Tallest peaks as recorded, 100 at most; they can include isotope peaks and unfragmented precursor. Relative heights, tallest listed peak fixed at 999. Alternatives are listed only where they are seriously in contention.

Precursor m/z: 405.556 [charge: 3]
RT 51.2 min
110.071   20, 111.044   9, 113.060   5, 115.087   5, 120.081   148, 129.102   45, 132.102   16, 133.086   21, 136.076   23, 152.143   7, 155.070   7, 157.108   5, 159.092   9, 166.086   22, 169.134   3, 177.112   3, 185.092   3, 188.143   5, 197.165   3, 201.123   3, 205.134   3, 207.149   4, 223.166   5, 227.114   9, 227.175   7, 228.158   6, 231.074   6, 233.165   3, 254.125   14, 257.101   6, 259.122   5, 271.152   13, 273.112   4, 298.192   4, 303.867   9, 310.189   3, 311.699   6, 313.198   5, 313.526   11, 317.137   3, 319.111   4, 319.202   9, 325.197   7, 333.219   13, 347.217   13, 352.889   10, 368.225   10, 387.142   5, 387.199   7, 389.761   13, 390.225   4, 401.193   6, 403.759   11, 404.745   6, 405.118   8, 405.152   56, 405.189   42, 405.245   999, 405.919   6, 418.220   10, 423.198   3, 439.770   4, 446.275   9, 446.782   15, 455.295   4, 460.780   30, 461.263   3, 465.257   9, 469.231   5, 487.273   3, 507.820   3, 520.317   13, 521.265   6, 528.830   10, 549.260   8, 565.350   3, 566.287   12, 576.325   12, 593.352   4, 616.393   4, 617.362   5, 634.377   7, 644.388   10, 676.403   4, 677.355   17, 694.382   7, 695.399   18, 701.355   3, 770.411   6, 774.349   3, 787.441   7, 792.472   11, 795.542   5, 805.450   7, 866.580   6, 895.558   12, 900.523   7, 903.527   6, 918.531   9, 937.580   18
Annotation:
166.086	y1
271.152	b2
418.220	b3
549.260	b4
677.355	b5
805.450	b6
918.531	b7
254.125	b2-NH3
401.193	b3-NH3
787.441	b6-H2O
900.523	b7-H2O
390.225	a3
521.265	a4
120.081	imm. F
First choice: NRFMKKLMF [99%]
Chemical formula: C56H91N15O11S2 | Calculated mass: 1213.6464 Da | Bond coverage: 7 of 8 | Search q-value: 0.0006 | Taxon: Homo sapiens | Neutral mass: 1213.646 Da | Residues the ladder does not order: N1-R2

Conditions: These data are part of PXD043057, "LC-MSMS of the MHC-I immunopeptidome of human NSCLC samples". The material is from Homo sapiens. Prep note: protease digestion skipped. Spectra were acquired on orbitrap.